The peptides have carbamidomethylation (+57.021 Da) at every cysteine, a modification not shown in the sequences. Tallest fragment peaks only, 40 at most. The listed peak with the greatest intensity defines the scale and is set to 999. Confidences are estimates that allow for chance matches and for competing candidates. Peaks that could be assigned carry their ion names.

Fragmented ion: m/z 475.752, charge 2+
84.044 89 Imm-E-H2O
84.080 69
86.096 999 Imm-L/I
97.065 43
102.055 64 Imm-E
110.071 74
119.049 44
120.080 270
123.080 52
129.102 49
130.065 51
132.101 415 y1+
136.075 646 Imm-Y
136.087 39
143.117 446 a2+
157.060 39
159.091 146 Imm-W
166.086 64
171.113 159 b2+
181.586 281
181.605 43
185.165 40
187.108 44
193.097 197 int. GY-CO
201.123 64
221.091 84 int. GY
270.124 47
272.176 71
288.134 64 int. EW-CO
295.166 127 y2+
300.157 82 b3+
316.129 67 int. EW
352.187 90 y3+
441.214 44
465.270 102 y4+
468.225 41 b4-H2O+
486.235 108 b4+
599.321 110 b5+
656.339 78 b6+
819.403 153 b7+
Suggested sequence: GLEWIGYI, probability 99%
Formula: C47H67N9O12; Calculated mass: 949.4909 Da; Intensity explained: 75%; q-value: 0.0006; Precursor neutral mass: 949.489 Da; Cleavage: one end was not made by the enzyme

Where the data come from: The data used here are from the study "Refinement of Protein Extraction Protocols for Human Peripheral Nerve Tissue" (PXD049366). The sample was taken from Homo sapiens. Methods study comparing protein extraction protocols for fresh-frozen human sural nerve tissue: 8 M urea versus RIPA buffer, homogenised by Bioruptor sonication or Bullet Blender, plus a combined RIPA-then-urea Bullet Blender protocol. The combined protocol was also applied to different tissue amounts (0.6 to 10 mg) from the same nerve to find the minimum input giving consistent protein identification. Recorded for this sample: material: sural nerve tissue, fresh frozen; extract: RIPA buffer then 8 M urea, Bullet Blender; dose: 4700 µg tissue. Proteins were subjected to digestion with trypsin. Mass spectrometer Orbitrap Eclipse, fragmentation HCD.